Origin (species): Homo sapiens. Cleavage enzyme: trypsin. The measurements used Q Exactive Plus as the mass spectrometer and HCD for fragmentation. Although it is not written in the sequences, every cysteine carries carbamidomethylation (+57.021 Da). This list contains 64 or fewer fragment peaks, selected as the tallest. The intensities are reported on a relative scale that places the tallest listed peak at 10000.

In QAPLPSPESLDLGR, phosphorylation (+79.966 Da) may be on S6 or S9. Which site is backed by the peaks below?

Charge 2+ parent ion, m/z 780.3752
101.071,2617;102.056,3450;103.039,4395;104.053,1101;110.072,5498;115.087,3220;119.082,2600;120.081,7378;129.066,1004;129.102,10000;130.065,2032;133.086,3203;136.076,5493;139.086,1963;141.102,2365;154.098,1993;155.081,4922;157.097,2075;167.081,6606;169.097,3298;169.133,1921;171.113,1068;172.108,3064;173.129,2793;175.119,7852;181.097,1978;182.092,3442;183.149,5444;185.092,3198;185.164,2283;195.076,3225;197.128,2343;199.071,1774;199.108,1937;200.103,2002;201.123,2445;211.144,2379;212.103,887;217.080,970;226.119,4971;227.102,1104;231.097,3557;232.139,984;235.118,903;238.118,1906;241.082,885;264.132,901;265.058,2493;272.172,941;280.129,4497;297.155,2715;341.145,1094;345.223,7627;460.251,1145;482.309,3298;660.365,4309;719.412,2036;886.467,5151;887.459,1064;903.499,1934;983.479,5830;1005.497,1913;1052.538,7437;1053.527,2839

The residue carrying it is S6: QAPLPS[Phospho]PESLDLGR. Putting the modification on S6 matches y6 at 660.365 and y8 at 886.467; putting it on S9 does not.

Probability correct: 99%
Annotation: 175.119 (y1), 345.223 (y3), 1052.538 (y10-H3PO4), 886.467 (y8), 280.129 (b3-NH3), 660.365 (y6), 102.056 (E immonium), 182.092 (b2-H2O), 172.108 (a2), 297.155 (b3), 101.071 (a1), 200.103 (b2), 460.251 (y4), 232.139 (y2)